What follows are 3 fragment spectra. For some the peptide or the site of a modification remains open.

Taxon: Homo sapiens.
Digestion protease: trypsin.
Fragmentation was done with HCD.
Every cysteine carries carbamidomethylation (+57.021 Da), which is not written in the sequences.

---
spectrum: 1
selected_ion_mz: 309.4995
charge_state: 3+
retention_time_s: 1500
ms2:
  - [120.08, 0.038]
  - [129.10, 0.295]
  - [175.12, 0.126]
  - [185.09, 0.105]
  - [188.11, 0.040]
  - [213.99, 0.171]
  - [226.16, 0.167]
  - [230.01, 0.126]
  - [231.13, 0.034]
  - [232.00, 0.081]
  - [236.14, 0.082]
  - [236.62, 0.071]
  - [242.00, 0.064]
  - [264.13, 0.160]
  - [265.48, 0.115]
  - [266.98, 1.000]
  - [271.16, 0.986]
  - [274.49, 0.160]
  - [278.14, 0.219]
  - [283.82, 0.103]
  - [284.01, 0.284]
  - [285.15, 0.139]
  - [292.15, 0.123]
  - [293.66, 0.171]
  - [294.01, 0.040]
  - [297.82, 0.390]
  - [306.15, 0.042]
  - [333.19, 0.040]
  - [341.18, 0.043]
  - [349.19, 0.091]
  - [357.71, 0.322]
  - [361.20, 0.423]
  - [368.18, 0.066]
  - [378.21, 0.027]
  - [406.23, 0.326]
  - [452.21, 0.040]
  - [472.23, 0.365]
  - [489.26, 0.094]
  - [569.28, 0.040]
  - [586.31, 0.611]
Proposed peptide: DPKPQWR (almost certain)
Monoisotopic mass: 925.4770 Da
Bond coverage: 6 of 6
Protein match: NBAS subunit of NRZ tethering complex (NBAS, A2RRP1)
Residues: 130-136
Fragment matches:
271.16 → y_6^3+
586.31 → y_4
361.20 → y_2
472.23 → y_3-17
406.23 → y_6^2+
357.71 → y_5^2+
293.66 → y_4^2+
285.15 → y_4-17^2+
175.12 → y_1
185.09 → a_2
489.26 → y_3
349.19 → y_5-17^2+
236.62 → y_3-17^2+
341.18 → b_3
569.28 → y_4-17

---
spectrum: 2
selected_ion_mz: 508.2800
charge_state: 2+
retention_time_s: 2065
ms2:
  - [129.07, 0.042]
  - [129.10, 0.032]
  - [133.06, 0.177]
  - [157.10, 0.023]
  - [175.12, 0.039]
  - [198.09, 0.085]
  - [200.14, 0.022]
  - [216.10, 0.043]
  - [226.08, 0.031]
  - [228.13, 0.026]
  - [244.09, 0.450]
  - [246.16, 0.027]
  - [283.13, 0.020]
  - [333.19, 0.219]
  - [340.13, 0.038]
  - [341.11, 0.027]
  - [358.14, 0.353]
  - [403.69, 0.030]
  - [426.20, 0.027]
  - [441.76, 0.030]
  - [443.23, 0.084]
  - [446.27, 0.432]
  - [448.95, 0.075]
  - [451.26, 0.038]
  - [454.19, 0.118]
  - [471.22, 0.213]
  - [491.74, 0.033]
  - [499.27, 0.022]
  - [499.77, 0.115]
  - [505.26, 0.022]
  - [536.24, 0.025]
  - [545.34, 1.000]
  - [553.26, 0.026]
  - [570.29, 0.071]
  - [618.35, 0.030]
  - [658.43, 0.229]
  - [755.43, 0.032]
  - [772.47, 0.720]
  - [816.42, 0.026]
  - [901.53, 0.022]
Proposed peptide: NQ[Deamidated]NIVLSAR (more likely than not); else N[Deamidated]QNIVLSAR (less likely)
Too few site-determining ions to place the modification firmly.
Protein match: NBAS subunit of NRZ tethering complex (NBAS, A2RRP1)
Residues: 722-730
Fragment matches (top candidate):
545.34 → y_5
772.47 → y_7
244.09 → b_2
446.27 → y_4
358.14 → b_3
658.43 → y_6
333.19 → y_3
471.22 → b_4
454.19 → b_4-17
499.77 → precursor-17^2+
443.23 → a_4
570.29 → b_5
216.10 → a_2
175.12 → y_1
340.13 → b_3-18
451.26 → y_8^2+
226.08 → b_2-18
246.16 → y_2
341.11 → b_3-17
553.26 → b_5-17
228.13 → NI internal
499.27 → precursor-18^2+
200.14 → NI-28 internal

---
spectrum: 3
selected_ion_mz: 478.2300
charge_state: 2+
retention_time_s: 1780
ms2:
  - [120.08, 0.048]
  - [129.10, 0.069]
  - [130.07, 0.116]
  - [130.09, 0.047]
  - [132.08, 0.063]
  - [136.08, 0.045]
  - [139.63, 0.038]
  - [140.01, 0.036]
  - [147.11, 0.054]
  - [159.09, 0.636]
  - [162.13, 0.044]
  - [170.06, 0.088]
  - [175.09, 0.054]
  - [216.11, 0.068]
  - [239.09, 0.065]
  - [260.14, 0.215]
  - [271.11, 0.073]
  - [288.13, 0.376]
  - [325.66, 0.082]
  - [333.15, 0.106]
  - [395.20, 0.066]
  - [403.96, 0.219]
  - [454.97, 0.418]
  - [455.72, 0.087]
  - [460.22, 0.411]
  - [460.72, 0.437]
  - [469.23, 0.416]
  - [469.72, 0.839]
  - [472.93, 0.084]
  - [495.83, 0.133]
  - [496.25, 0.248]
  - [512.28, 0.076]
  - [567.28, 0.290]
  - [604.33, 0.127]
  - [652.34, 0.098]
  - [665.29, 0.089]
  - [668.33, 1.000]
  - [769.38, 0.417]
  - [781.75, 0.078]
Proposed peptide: WTTATTM[Oxidation]K (almost certain)
Monoisotopic mass: 954.4481 Da
Bond coverage: 6 of 7
Protein match: NBAS subunit of NRZ tethering complex (NBAS, A2RRP1)
Residues: 1409-1416
Fragment matches:
668.33 → y_6
469.72 → precursor-17^2+
159.09 → imm. W
769.38 → y_7
469.23 → precursor-18^2+
460.22 → b_4
288.13 → b_2
567.28 → y_5
496.25 → y_4
260.14 → a_2
325.66 → y_6-18^2+
129.10 → y_1-18
395.20 → y_3
147.11 → y_1
130.09 → y_1-17